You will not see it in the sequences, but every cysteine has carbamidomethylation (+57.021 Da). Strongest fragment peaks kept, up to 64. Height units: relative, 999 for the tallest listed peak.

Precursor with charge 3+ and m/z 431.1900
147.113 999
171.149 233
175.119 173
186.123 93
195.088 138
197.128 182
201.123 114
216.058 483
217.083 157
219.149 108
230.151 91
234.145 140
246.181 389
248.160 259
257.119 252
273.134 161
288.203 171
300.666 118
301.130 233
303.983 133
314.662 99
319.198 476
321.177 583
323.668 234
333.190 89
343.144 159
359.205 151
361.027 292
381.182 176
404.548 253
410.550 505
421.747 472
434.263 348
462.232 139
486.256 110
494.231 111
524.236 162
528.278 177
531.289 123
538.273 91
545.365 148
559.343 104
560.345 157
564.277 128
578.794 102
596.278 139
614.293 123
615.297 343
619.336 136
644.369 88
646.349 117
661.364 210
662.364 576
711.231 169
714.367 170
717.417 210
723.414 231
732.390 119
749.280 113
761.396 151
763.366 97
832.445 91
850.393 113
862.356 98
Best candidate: NDHDGDGFISSK
Conf.: 0.90
Also possible: n/a
Modified residues: none; Bonds covered: 5 of 11; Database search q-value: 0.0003; From protein: peptidylprolyl isomerase (FKBP7, F6RD06); Protein positions: 201-212; Protein's organism: Bos taurus; Order not shown by the fragments: N1-G7
What each peak is: {"y1": 147.11, "y2": 234.15, "y3": 321.18, "y4": 434.26, "b7": 711.23}

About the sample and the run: Sample organism: Bos taurus. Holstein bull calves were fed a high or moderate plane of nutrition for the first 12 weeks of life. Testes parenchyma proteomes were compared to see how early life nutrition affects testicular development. Sample details: material: testes parenchyma. Peptides were generated by digestion with trypsin. Recorded with HCD fragmentation (instrument: Q Exactive).